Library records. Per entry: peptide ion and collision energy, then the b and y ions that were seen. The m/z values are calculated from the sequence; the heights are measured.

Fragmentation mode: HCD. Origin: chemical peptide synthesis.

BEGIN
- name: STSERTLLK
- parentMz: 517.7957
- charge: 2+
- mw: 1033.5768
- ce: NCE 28
No.,MZ,Relative intensity,Ion
1,147.1128,799,y1
2,189.0870,200,b2
3,260.1969,250,y2
4,423.7558,150,y7++
5,474.2797,300,y8++
6,630.4297,100,y5
7,662.3104,150,b6
8,759.4723,50,y6
9,775.3945,699,b7
10,846.5043,599,y7
11,888.4785,999,b8
END

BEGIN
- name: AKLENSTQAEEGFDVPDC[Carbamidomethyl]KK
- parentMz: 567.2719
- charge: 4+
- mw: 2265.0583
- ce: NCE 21
No.,MZ,Relative intensity,Ion
1,147.1128,20,y1
2,200.1394,70,b2
3,322.1741,40,b6++
4,324.1627,70,y5++
5,372.6980,70,b7++
6,373.6969,80,y6++
7,431.2104,20,y7++
8,435.2384,20,y3
9,436.7273,110,b8++
10,441.8677,20,y11+++
11,442.2660,60,b4
12,465.5467,80,y12+++
13,472.2458,70,b9++
14,504.7446,20,y8++
15,508.2329,110,y13+++
16,533.2553,210,y9++
17,536.7671,40,b10++
18,541.9155,60,y14+++
19,550.2654,30,y4
20,556.3090,80,b5
21,570.9261,20,y15+++
22,597.7766,310,y10++
23,601.2884,20,b11++
24,608.9405,20,y16+++
25,643.3409,100,b6
26,647.3181,170,y5
27,662.2979,390,y11++
28,689.6494,20,y18+++
29,697.8165,999,y12++
30,703.3333,10,b13++
31,744.3887,110,b7
32,746.3865,50,y6
33,760.8468,20,b14++
34,761.8458,569,y13++
35,812.3696,50,y14++
36,861.4135,30,y7
37,872.4472,90,b8
38,912.9070,10,y16++
39,943.4843,30,b9
END

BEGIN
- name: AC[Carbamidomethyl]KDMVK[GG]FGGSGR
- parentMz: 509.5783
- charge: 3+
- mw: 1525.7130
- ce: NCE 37
No.,MZ,Relative intensity,Ion
1,175.1190,160,y1
2,232.0750,90,b2
3,232.1404,40,y2
4,319.1725,40,y3
5,360.1700,30,b3
6,376.1939,160,y4
7,411.7145,30,y7++
8,433.2154,999,y5
9,475.1969,170,b4
10,580.2838,929,y6
11,606.2374,120,b5
12,648.3299,30,y11++
13,705.3058,100,b6
14,822.4217,130,y7
15,921.4901,60,y8
16,1052.5305,20,y9
17,1167.5575,20,y10
END

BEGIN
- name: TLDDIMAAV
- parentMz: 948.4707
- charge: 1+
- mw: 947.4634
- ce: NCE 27
No.,MZ,Relative intensity,Ion
1,189.1234,70,y2
2,215.1390,180,b2
3,260.1605,40,y3
4,330.1660,160,b3
5,391.2010,190,y4
6,445.1929,999,b4
7,504.2850,30,y5
8,558.2770,579,b5
9,689.3174,470,b6
10,760.3546,639,b7
11,831.3917,440,b8
END

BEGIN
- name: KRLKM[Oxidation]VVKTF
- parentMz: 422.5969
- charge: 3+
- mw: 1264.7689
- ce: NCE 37
No.,MZ,Relative intensity,Ion
1,166.0863,999,y1
2,263.6948,67,b4++
3,267.1339,333,y2
4,285.2033,133,b2
5,337.2125,89,b5++
6,386.7467,155,b6++
7,395.2289,266,y3
8,398.2874,422,b3
9,436.2809,111,b7++
10,494.2973,155,y4
11,500.3284,67,b8++
12,526.3824,422,b4
13,550.8522,22,b9++
14,593.3657,44,y5
15,673.4178,44,b5
16,772.4862,67,b6
17,871.5546,89,b7
END

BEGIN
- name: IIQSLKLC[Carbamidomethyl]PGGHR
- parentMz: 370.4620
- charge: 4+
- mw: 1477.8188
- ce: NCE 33
No.,MZ,Relative intensity,Ion
1,156.5926,20,y2++
2,175.1190,280,y1
3,227.1754,40,b2
4,262.1404,200,y5++
5,312.1779,50,y2
6,342.1557,40,y6++
7,346.5273,30,y9+++
8,369.1993,150,y3
9,426.2208,350,y4
10,462.7452,160,y8++
11,519.2873,210,y9++
12,523.2736,999,y5
13,562.8033,80,y10++
14,626.8326,40,y11++
15,683.3042,410,y6
16,796.3882,380,y7
17,924.4832,90,y8
18,1037.5673,10,y9
END